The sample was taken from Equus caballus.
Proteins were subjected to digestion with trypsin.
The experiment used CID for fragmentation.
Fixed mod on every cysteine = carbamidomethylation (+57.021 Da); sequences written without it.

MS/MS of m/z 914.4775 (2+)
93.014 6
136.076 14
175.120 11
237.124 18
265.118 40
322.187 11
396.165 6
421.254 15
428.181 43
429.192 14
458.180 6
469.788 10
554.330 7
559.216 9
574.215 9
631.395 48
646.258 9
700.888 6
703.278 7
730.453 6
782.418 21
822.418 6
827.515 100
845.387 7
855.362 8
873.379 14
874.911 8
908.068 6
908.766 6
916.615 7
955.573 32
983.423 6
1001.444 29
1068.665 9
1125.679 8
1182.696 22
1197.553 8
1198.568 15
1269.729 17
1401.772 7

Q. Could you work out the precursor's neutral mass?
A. Using (m/z − 1.00728) × 2, the mass is 1826.940 Da.

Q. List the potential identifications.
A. TYYMSGGLQPVPIVFR
Conf.: confident, 99%

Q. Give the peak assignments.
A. 175.120 = y1 | 322.187 = y2 | 421.254 = y3 | 631.395 = y5 | 730.453 = y6 | 827.515 = y7 | 955.573 = y8 | 1068.665 = y9 | 1125.679 = y10 | 1182.696 = y11 | 1269.729 = y12 | 700.888 = y13^2+ | 782.418 = y14^2+ | 265.118 = b2 | 428.181 = b3 | 559.216 = b4 | 646.258 = b5 | 703.278 = b6 | 873.379 = b8 | 1001.444 = b9 | 1197.553 = b11 | 855.362 = b8-H2O | 983.423 = b9-H2O | 237.124 = a2 | 845.387 = a8 | 136.076 = imm Y

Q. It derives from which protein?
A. Pyruvate dehydrogenase E1 component subunit beta (PDHB, A0A9L0THY9), residues 128 to 143; it is shared, with other genes numbering 1.

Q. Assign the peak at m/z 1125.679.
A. What appears at m/z 1125.679 is y10, namely the last 10 residues (GLQPVPIVFR), charge 1+.